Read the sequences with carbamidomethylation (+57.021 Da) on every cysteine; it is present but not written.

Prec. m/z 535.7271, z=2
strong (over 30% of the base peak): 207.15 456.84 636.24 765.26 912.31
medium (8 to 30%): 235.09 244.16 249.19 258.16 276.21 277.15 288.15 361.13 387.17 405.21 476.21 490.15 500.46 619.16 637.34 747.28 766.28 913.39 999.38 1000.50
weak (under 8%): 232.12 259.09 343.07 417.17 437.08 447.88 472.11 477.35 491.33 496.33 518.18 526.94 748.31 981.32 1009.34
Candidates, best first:
#1 ASFECAEEK - 99%
Elemental formula: C44H67N11O18S
Precursor error: +1.0 ppm
Bonds covered: 7 of 8
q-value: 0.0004
From protein: Putative phosphoesterase YjcG (yjcG, O31629)
Position in protein: 39-47
Order not shown by the fragments: E8-K9
Identified fragments: y2 +EK (276.21), y3 +E (405.21), y4 +A (476.21), y5 +C (636.24), y6 +E (765.26), y7 +F (912.31), y7 2+ (456.84), y8 +S (999.38), y8 2+ (500.46), y2-H2O (258.16), y3-H2O (387.17), y5-NH3 (619.16), y6-H2O (747.28), y8-H2O (981.32), b3-H2O (288.15), b4-H2O (417.17), p-H2O 2+ (526.94), y4 isotope (477.35), y5 isotope (637.34), y6 isotope (766.28), y7 isotope (913.39), y8 isotope (1000.50)

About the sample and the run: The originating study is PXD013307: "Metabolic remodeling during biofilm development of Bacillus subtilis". Taxon: Bacillus subtilis subsp. subtilis NCIB 3610 = ATCC 6051 = DSM 10. Conditions of this sample: strain: NCIB 3610; material: pellicle biofilm cells; time: 28 h. Enzyme: trypsin. The fragments were produced by HCD. Fragment m/z values are accurate only to about 0.5.